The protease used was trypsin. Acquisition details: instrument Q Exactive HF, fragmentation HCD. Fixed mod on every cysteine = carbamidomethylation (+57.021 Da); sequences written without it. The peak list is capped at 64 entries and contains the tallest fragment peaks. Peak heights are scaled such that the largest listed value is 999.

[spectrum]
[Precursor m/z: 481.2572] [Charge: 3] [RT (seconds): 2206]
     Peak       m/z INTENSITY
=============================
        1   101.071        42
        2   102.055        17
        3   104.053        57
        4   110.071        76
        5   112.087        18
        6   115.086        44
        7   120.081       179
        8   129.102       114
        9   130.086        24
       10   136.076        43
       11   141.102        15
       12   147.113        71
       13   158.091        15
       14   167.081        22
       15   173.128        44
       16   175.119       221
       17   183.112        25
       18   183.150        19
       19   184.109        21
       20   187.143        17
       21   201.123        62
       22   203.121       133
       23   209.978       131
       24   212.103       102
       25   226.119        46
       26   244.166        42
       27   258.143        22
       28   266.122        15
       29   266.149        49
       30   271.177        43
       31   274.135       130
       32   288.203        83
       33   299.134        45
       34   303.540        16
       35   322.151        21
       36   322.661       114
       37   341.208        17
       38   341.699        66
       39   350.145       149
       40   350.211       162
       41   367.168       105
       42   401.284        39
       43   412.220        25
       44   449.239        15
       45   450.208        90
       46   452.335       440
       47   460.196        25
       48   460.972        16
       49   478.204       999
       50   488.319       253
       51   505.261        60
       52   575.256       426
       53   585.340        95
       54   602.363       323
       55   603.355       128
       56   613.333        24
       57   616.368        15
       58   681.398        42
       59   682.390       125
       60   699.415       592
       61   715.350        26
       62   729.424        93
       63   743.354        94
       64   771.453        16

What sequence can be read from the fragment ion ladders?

The neutral mass is 1440.750 Da for the 3+ precursor at m/z 481.2572.

Beginning at water plus a proton (19.018), read the y ions from the C-terminus:
y1 175.119: +156.101 = R
y2 288.203: +113.084 = L/I
y3 401.284: +113.081 = L/I
y4 488.319: +87.035 = S
y5 602.363: +114.044 = N
y6 699.415: +97.052 = P
Difference between MH+ and the last y ion: 742.34 = a gap that this step does not resolve

For the b series, read from the N-terminus and start from a proton (1.007):
b? 350.145: +349.138 = possibly W + Y
b? 478.204: +128.059 = Q
b? 575.256: +97.052 = P
b? 743.354: +168.098 = possibly A + P

Combined: (349.138 Da)QP(168.098 Da)PNSLLR. These steps give only the mass of each gap. L = Leu or Ile.

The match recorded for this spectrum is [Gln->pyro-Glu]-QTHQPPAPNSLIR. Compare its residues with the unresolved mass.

349.138 = [Gln->pyro-Glu]-QTH (calculated 349.139)
168.098 = PA (calculated 168.090)
Its calculated mass is 1440.747 Da, and the precursor gives 1440.750.

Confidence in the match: secure
Labelled peaks: {"y1": 175.119, "y2": 288.203, "y3": 401.284, "y4": 488.319, "y5": 602.363, "y6": 699.415, "y6(2+)": 350.211, "b3": 350.145, "b4": 478.204, "b5": 575.256, "b7": 743.354, "y1-NH3": 158.091, "y2-NH3": 271.177, "y5-NH3": 585.340, "y6-H2O": 681.398, "y6-NH3": 682.390, "y6-H2O(2+)": 341.208, "y6-NH3(2+)": 341.699, "b4-H2O": 460.196, "a3": 322.151, "a4": 450.208, "a7": 715.350, "SL-CO internal": 173.128, "SL-H2O internal": 183.112, "PN-CO internal": 184.109, "SL internal": 201.123, "PN internal": 212.103, "QP internal": 226.119, "HQ internal": 266.122, "PPA internal": 266.149, "PNS internal": 299.134, "PNSL internal": 412.220, "Imm-Q": 101.071, "Imm-H": 110.071, "Imm-R-NH3": 112.087}